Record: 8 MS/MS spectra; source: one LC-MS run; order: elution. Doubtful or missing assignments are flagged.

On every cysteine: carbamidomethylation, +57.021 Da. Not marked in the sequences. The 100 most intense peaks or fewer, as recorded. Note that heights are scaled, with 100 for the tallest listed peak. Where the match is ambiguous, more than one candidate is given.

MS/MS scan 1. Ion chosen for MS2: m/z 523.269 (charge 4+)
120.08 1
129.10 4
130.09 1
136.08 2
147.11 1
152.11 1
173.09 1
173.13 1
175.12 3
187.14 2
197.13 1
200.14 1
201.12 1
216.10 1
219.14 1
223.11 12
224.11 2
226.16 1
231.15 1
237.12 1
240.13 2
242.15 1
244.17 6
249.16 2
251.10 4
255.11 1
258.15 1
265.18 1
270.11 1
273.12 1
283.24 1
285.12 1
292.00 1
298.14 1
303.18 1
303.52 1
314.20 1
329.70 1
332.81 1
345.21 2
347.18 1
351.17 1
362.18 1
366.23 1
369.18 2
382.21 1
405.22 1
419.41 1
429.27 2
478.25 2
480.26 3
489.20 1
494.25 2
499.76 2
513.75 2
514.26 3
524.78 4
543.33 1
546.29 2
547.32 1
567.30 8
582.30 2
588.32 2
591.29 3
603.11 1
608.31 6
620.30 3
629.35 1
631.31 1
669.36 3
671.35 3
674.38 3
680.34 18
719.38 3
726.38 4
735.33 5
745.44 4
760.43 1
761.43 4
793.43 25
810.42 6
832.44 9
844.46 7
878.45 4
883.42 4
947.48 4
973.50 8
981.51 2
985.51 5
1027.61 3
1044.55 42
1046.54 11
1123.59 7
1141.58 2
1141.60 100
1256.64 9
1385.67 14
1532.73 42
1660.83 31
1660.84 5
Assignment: LTSQKFEDPAEGEEVVRR
Match probability: 99%
Theoretical neutral mass: 2089.0440 Da; Explained intensity: 55%; Species: Chlamydomonas reinhardtii; Observed mass: 2089.047 Da
Labelled peaks: 120.08 [imm. F]; 175.12 [y1]; 187.14 [a2]; 197.13 [b2-H2O]; 216.10 [int(SQ)]; 265.18 [y4(2+)]; 314.20 [y2-NH3]; 329.70 [y5(2+)]; 478.25 [y8-H2O(2+)]; 514.26 [y9-NH3(2+)]; 620.30 [y11-NH3(2+)]; 844.46 [y7]; 973.50 [y8]; 1044.55 [y9]; 1123.59 [y10-H2O]; 1141.60 [y10]; 1256.64 [y11]; 1385.67 [y12]; 1532.73 [y13]; 1660.83 [y14]

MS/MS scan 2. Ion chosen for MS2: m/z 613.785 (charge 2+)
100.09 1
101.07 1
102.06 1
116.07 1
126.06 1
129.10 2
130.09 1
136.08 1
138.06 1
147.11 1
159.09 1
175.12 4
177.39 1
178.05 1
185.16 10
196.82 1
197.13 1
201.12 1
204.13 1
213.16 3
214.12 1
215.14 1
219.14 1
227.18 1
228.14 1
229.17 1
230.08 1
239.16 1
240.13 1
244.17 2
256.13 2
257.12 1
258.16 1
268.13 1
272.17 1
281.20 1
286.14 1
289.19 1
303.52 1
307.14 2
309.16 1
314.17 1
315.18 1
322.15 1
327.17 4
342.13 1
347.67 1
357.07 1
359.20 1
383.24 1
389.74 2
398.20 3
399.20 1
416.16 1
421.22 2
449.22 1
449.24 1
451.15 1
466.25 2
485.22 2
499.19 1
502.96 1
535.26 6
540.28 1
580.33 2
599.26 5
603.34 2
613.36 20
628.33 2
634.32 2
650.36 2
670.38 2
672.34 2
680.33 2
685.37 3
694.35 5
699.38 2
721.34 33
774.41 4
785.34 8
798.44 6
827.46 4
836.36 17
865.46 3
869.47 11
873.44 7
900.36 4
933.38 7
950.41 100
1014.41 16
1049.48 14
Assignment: LVNDWNYM[Oxidation]R
Match probability: 99%
Theoretical neutral mass: 1225.5550 Da; Explained intensity: 58%; Species: Chlamydomonas reinhardtii; Observed mass: 1225.555 Da
Labelled peaks: 136.08 [imm. Y]; 159.09 [imm. W]; 175.12 [y1]; 185.16 [a2]; 213.16 [b2]; 258.16 [y2-CH4SO]; 322.15 [y2]; 421.22 [y3-CH4SO]; 485.22 [y3]; 499.19 [y7-NH3(2+)]; 535.26 [y4-CH4SO]; 599.26 [y4]; 721.34 [y5-CH4SO]; 785.34 [y5]; 900.36 [y6]; 950.41 [y7-CH4SO]; 1014.41 [y7]; 1049.48 [y8-CH4SO]

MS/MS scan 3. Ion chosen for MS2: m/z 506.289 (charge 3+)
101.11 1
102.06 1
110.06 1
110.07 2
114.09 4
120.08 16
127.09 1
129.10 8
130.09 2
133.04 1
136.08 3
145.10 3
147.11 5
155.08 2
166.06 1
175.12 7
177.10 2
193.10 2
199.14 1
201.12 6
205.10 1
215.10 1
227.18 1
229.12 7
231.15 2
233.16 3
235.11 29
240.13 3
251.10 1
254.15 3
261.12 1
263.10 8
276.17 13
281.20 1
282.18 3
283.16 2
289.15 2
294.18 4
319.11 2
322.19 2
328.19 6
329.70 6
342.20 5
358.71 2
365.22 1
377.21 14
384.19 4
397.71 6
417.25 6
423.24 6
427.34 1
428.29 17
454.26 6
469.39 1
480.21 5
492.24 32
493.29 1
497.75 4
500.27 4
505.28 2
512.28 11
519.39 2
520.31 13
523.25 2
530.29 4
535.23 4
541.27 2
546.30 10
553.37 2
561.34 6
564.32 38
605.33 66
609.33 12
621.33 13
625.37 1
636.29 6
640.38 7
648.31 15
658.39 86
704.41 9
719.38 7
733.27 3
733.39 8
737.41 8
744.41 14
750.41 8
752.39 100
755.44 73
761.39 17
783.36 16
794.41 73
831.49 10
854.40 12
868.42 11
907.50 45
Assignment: [Acetyl]-VFKFPTPPGTQKK
Match probability: 99%
Theoretical neutral mass: 1515.8450 Da; Explained intensity: 30%; Species: Chlamydomonas reinhardtii; Observed mass: 1515.845 Da
Labelled peaks: 101.11 [imm. K]; 114.09 [a1]; 120.08 [imm. F]; 129.10 [y1-H2O]; 130.09 [y1-NH3]; 147.11 [y1]; 289.15 [b2]; 322.19 [b5-H2O(2+)]; 329.70 [y6(2+)]; 384.19 [int(PGTQ)]; 417.25 [b3]; 423.24 [int(FKF)]; 546.30 [b4-H2O]; 561.34 [y5]; 564.32 [b4]; 640.38 [y6-H2O]; 658.39 [y6]; 744.41 [b6-H2O]; 755.44 [y7]

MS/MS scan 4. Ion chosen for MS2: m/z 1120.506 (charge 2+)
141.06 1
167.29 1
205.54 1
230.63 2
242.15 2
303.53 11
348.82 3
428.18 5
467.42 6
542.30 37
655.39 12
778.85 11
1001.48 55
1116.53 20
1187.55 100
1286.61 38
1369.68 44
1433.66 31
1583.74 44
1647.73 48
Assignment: SGETAFDVM[Oxidation]VADCGELPAGAAR
Match probability: 90%
Theoretical neutral mass: 2238.9885 Da; Explained intensity: 83%; Species: Chlamydomonas reinhardtii; Observed mass: 2238.997 Da
Labelled peaks: 428.18 [b5-H2O]; 542.30 [y6]; 655.39 [y7]; 1001.48 [y10]; 1116.53 [y11]; 1187.55 [y12]; 1286.61 [y13]; 1433.66 [y14]; 1583.74 [y16-CH4SO]; 1647.73 [y16]

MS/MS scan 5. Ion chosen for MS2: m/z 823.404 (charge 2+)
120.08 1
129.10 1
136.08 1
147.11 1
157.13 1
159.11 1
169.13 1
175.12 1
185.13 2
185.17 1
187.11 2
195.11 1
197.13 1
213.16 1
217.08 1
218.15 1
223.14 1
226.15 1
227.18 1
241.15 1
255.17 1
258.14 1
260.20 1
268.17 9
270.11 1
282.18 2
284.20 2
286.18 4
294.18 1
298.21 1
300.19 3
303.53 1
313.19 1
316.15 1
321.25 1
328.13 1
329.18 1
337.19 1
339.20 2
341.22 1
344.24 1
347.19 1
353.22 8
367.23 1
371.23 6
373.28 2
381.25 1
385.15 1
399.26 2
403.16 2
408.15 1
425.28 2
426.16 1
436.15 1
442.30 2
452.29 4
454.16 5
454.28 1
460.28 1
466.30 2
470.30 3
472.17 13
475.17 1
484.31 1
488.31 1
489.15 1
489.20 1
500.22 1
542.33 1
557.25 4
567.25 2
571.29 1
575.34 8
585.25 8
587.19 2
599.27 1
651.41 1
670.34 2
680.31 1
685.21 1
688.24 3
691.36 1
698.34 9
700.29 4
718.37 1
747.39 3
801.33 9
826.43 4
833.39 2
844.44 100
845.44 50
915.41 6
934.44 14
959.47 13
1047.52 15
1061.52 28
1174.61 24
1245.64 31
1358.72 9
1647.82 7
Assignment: [Gln->pyro-Glu]-QFSGPVLTDEEIEAK
Match probability: 90%
Theoretical neutral mass: 1644.7883 Da; Explained intensity: 9%; Species: Chlamydomonas reinhardtii; Observed mass: 1644.793 Da
Labelled peaks: 120.08 [imm. F]; 129.10 [y1-H2O]; 147.11 [y1]; 218.15 [y2]; 328.13 [b3-H2O]; 329.18 [y3-H2O]; 347.19 [y3]; 385.15 [b4-H2O]; 403.16 [b4]; 460.28 [y4]; 500.22 [b5]; 571.29 [a6]; 599.27 [b6]; 718.37 [y6]; 833.39 [y7]; 934.44 [y8]; 1047.52 [y9]
Probable co-eluting peptide: VSVLAITDPGDSDIIK (2+, m/z 821.95): 187.11 [b2]; 260.20 [y2]; 286.18 [b3]; 373.28 [y3]; 399.26 [b4]; 470.30 [b5]; 488.31 [y4]; 575.34 [y5]; 747.39 [y7]; 844.44 [y8]; 959.47 [y9]

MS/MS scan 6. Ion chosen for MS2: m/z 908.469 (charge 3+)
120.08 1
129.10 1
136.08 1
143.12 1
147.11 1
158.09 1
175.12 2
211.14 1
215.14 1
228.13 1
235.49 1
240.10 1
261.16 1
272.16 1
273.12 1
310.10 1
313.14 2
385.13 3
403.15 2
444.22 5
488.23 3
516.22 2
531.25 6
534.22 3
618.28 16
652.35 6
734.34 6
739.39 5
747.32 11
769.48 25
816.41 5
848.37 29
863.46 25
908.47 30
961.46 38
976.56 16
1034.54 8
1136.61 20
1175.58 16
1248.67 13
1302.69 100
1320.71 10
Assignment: GAVLTHGNLISNAAGTATLLTESSPGDR
Match probability: 90%
Theoretical neutral mass: 2722.3886 Da; Explained intensity: 70%; Species: Chlamydomonas reinhardtii; Observed mass: 2722.385 Da
Labelled peaks: 158.09 [y1-NH3]; 175.12 [y1]; 215.14 [int(LT)]; 228.13 [b3]; 273.12 [y2-NH3]; 444.22 [y4]; 531.25 [y5]; 618.28 [y6]; 739.39 [b16(2+)]; 747.32 [y7]; 848.37 [y8]; 908.47 [parent(3+)]; 961.46 [y9]; 976.56 [b10]; 1175.58 [y11]; 1248.67 [b13]; 1302.69 [b14-NH3]

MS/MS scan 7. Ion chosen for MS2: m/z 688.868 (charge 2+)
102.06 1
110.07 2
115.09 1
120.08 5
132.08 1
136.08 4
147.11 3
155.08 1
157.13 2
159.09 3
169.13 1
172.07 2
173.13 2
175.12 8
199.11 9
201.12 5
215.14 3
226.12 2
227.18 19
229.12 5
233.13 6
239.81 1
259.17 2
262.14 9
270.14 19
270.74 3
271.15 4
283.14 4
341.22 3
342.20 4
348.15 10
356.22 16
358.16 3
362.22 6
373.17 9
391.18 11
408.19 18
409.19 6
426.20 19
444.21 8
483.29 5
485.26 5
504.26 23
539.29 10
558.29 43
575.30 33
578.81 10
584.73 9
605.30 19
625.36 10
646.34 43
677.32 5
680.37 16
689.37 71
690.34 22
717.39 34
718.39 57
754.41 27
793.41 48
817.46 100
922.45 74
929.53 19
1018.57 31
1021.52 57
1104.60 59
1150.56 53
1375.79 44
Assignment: LLEVEFAALEDK
Match probability: 99%
Theoretical neutral mass: 1375.7235 Da; Explained intensity: 36%; Observed mass: 1375.721 Da
Labelled peaks: 102.06 [imm. E]; 120.08 [imm. F]; 147.11 [y1]; 227.18 [b2]; 262.14 [y2]; 342.20 [int(LEV)]; 348.15 [int(EFA)]; 356.22 [b3]; 358.16 [int(EVE)]; 373.17 [y3-H2O]; 391.18 [y3]; 504.26 [y4]; 575.30 [y5]; 646.34 [y6]; 793.41 [y7]; 922.45 [y8]; 1021.52 [y9]; 1150.56 [y10]

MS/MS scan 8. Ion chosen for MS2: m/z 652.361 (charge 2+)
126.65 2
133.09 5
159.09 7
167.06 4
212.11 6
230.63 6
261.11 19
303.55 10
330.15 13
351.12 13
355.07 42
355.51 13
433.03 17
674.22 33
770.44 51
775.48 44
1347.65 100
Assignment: [Gln->pyro-Glu]-QFAAQAVGFLLR
Match probability: 60%
Alternative assignments: something unlisted (40%)
Observed mass: 1302.707 Da
Labelled peaks: 330.15 [b3]; 775.48 [y7]

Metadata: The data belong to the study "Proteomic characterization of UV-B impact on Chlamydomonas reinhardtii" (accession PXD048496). Biological source: Chlamydomonas reinhardtii. Cells disrupted with glass beads; membrane-enriched pellet solubilized in SDS/Laemmli, stacked in NuPAGE gel, in-gel trypsin digestion; nanoLC-MS/MS on a C18 column with 120-min gradient, Q Exactive HF, label-free. Recorded for this sample: material: cells, membrane-enriched pellet; treatment: control (UV-B blocked); time: 16 h; medium: High Salt Medium. The protease here was trypsin. Which instrument? Q Exactive HF.